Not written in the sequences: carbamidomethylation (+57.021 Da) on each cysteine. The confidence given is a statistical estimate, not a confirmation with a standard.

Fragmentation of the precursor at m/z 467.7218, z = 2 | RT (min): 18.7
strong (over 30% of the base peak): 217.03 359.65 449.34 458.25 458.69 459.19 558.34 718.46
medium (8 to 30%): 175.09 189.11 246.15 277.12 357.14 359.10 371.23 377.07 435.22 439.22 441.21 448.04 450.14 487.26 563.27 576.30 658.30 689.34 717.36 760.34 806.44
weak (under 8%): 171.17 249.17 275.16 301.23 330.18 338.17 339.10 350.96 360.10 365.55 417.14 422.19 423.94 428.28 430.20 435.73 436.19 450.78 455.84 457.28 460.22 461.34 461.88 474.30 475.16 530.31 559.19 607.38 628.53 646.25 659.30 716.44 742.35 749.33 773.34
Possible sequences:
1. TDCAQLAR (99%)
Mass error: -5.1 ppm | Intensity explained: 51% | Bond coverage: 6 of 7 | Species: Prymnesium parvum | Order not shown by the fragments: T1-D2
Fragment ions: 175.09 is y(1), 189.11 is a(2), 217.03 is b(2), 246.15 is y(2), 359.10 is b(3)-H2O, 359.65 is y(6)²⁺, 377.07 is b(3), 430.20 is b(4)-H2O, 448.04 is b(4), 458.69 is precursor-H2O²⁺, 487.26 is y(4), 558.34 is y(5), 576.30 is b(5), 689.34 is b(6), 718.46 is y(6), 742.35 is b(7)-H2O, 760.34 is b(7)

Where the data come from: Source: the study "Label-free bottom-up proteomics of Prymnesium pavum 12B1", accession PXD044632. The biological material was derived from Prymnesium parvum. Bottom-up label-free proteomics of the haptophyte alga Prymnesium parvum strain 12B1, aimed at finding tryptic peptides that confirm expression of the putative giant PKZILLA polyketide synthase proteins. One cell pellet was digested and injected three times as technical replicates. Sample details: strain: 12B1; material: lyophilized cell pellet; extract: tryptic peptides (urea/SDS lysate). Digestion was done with trypsin. Setup: Orbitrap Fusion, CID. Fragment masses are of low resolution, good to about 0.5 m/z.